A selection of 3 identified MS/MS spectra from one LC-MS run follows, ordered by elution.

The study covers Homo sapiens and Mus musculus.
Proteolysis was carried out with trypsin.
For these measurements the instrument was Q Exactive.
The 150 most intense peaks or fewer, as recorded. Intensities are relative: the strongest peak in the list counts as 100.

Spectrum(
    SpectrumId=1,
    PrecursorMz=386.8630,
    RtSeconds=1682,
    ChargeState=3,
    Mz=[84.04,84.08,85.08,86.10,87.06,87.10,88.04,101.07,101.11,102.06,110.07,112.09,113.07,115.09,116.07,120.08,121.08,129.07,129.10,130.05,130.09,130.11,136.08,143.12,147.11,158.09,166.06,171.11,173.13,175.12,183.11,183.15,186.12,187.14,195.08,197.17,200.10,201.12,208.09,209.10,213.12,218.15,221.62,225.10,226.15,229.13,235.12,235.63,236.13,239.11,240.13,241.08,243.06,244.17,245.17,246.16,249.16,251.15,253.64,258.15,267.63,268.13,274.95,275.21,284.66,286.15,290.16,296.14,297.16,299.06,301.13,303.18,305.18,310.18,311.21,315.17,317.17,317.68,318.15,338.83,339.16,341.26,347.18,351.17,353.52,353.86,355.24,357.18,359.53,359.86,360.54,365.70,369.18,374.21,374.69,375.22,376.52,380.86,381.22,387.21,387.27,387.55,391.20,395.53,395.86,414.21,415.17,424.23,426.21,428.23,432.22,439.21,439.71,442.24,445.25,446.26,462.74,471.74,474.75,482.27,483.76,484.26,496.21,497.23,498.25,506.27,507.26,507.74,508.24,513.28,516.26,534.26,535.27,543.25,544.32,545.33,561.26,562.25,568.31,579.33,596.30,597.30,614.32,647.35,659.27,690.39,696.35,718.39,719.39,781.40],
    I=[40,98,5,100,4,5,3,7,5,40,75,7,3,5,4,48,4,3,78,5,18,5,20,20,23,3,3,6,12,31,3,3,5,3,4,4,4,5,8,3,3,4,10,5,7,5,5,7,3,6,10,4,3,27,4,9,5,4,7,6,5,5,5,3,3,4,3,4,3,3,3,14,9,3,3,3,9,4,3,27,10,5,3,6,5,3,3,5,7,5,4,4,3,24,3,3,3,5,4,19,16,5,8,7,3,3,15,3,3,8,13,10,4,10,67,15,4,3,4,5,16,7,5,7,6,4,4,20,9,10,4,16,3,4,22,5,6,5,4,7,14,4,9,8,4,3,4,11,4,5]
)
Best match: EM(+15.99)RFPTHPK
Estimated confidence: very strong
Close rivals: nothing close
Assigned peaks: 84.04 is imm(E-H2O), 84.08 is imm(K-NH3), 85.08 is imm(K-NH3) M+1, 101.11 is imm(K), 102.06 is a1, 110.07 is imm(H), 112.09 is imm(R-NH3), 120.08 is imm(F), 121.08 is imm(F) M+1, 129.10 is y1-H2O, 130.09 is y1-NH3, 130.11 is y1-H2O M+1, 147.11 is y1, 208.09 is b3-H2O++, 226.15 is y2-H2O, 244.17 is y2, 245.17 is y2 M+1, 290.16 is y5++, 380.86 is p-H2O+++, 381.22 is y3, 415.17 is b3-H2O, 482.27 is y4, 506.27 is y8-H2O++, 562.25 is b4-H2O, 579.33 is y5
Likely interfering peptide: EKEAGVVAQAR [z=3] - 175.12 is y1, 246.16 is y2, 258.15 is b2, 374.21 is y3, 445.25 is y4, 544.32 is y5, 614.32 is b6

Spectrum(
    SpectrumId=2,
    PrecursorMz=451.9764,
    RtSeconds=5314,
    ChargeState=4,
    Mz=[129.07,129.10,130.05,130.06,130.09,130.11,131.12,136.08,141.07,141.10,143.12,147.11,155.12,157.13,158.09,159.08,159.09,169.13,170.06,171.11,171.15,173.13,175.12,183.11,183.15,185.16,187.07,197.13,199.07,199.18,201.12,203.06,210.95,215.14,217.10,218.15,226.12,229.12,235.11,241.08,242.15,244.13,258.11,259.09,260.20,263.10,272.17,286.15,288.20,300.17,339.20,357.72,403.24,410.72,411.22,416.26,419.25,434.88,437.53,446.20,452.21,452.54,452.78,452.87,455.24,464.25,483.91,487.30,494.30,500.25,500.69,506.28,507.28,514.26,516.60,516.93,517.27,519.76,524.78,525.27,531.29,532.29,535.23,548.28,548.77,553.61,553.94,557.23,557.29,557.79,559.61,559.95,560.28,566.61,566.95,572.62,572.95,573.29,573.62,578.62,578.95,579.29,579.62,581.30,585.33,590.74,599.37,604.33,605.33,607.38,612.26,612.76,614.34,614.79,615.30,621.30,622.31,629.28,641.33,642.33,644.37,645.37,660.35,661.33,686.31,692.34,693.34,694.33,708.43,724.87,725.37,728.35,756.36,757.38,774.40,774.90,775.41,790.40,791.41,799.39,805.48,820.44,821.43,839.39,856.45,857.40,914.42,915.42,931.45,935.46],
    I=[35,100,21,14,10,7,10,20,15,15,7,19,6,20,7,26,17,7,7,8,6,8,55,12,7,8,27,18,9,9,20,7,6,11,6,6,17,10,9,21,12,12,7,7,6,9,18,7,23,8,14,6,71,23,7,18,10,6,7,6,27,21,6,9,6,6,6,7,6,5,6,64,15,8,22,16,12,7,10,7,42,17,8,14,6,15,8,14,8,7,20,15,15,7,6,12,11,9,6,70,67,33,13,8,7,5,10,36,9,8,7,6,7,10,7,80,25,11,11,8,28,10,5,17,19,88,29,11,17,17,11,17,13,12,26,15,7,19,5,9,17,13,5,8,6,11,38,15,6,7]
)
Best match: AGEVERDLDKADSMIR
Estimated confidence: very strong
Close rivals: nothing close
Assigned peaks: 129.07 is b2, 158.09 is y1-NH3, 175.12 is y1, 258.11 is b3, 288.20 is y2, 410.72 is y7++, 411.22 is y7++ M+1, 419.25 is y3, 500.25 is int. VERD, 506.28 is y4, 507.28 is y4 M+1, 514.26 is int. EVER, 516.60 is y13+++, 516.93 is y13+++ M+1, 517.27 is y13+++ M+2, 524.78 is y9++, 548.28 is b10-H2O++, 548.77 is b10-NH3++, 559.61 is y14+++, 559.95 is y14+++ M+1, 560.28 is y14+++ M+2, 578.62 is y15+++, 578.95 is y15+++ M+1, 579.29 is y15+++ M+2, 579.62 is y15+++ M+3, 621.30 is y5, 622.31 is y5 M+1, 692.34 is y6, 693.34 is y6 M+1, 724.87 is y12++, 725.37 is y12++ M+1, 774.40 is y13++, 774.90 is y13++ M+1, 820.44 is y7, 935.46 is y8

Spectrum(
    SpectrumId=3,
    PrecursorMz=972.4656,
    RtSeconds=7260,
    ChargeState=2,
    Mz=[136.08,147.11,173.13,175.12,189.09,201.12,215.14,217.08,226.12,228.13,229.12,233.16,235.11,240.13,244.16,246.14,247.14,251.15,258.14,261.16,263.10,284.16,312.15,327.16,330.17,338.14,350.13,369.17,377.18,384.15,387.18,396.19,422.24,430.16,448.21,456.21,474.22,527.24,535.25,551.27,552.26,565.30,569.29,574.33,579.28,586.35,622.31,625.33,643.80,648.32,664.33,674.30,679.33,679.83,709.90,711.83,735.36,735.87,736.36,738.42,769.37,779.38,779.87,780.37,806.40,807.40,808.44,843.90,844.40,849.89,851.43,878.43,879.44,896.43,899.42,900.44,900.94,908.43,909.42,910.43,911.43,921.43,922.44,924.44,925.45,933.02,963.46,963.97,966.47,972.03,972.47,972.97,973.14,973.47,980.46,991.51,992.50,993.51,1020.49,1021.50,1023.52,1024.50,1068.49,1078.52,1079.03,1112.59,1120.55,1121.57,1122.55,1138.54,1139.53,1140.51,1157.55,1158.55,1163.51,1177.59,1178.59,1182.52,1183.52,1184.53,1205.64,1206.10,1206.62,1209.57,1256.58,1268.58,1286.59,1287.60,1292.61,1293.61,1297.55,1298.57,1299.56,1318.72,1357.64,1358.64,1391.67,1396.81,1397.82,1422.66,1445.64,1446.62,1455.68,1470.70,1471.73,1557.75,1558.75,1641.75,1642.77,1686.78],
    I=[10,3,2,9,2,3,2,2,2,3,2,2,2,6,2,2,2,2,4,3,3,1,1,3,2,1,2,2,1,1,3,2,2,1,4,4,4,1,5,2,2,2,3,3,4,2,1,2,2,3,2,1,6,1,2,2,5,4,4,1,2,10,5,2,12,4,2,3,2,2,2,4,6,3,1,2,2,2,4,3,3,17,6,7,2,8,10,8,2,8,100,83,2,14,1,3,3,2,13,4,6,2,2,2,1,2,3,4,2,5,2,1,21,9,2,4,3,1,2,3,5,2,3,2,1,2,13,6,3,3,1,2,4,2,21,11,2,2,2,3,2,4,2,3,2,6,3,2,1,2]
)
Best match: GSLESIAEHVDASLSGSER
Estimated confidence: very strong
Close rivals: nothing close
Assigned peaks: 173.13 is int. SL-CO, 175.12 is y1, 189.09 is int. ES-CO, 201.12 is int. SL, 217.08 is int. ES, 240.13 is b3-H2O, 258.14 is b3, 312.15 is int. SLE-H2O, 330.17 is int. SLE, 338.14 is int. AEH, 369.17 is b4-H2O, 387.18 is b4, 448.21 is y4, 456.21 is b5-H2O, 474.22 is b5, 535.25 is y5, 569.29 is b6-H2O, 579.28 is y11++, 643.80 is y12++, 648.32 is y6, 679.33 is y13++, 679.83 is y13++ M+1, 735.36 is y7, 769.37 is b8-H2O, 779.38 is y15++, 779.87 is y15++ M+1, 780.37 is y15++ M+2, 806.40 is y8, 843.90 is y16++, 844.40 is y16++ M+1, 900.44 is y17++, 900.94 is y17++ M+1, 921.43 is y9, 924.44 is b9, 963.46 is p-H2O++, 963.97 is p-H2O++ M+1, 972.47 is p++, 972.97 is p++ M+1, 973.47 is p++ M+2, 1020.49 is y10, 1021.50 is y10 M+1, 1023.52 is b10, 1120.55 is b11-H2O, 1138.54 is b11, 1139.53 is y11-H2O, 1140.51 is y11-NH3, 1157.55 is y11, 1158.55 is y11 M+1, 1209.57 is b12, 1268.58 is y12-H2O, 1286.59 is y12, 1287.60 is y12 M+1, 1357.64 is y13, 1358.64 is y13 M+1, 1391.67 is b14-H2O, 1470.70 is y14, 1557.75 is y15, 1558.75 is y15 M+1, 1686.78 is y16